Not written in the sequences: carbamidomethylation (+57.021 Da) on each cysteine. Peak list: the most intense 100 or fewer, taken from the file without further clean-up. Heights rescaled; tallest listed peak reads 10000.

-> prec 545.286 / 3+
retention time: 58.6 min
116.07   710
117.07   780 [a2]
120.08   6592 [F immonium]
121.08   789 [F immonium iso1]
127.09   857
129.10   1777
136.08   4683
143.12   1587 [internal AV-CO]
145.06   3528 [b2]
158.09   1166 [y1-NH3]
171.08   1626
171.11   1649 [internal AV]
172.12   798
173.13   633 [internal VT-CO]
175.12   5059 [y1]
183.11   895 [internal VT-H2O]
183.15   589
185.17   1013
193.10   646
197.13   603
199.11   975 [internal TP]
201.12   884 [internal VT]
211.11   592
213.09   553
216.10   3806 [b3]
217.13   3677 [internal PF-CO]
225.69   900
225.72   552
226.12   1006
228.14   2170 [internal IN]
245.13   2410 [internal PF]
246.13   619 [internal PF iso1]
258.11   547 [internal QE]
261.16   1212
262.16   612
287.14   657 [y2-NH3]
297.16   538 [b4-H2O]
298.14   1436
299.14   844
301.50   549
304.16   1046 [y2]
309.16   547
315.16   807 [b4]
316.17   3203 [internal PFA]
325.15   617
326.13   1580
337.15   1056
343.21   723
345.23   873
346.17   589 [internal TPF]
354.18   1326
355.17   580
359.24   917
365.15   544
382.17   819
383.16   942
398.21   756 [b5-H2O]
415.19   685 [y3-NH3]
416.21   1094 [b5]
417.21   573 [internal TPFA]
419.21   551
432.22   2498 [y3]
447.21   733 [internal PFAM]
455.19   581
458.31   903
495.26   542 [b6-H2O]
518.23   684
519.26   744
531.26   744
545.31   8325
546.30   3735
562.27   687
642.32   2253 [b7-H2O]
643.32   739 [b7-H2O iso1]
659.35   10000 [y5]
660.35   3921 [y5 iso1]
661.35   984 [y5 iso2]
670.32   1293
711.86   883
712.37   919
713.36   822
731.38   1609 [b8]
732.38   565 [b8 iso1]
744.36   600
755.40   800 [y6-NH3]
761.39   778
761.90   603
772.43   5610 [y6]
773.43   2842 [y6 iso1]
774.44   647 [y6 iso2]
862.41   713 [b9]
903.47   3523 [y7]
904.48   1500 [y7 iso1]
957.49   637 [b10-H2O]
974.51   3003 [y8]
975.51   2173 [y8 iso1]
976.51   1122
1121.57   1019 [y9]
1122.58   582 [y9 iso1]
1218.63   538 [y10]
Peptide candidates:
  SGAVTPFAMINLQER, confident
Modified residues: none; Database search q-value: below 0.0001; Measured neutral mass: 1632.836 Da

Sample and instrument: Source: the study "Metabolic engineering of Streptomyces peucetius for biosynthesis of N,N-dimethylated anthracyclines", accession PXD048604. In terms of species, the sample is from Streptomyces peucetius subsp. caesius. The enzyme used for digestion was trypsin. Fragmentation was carried out by HCD, with Q Exactive HF as the instrument.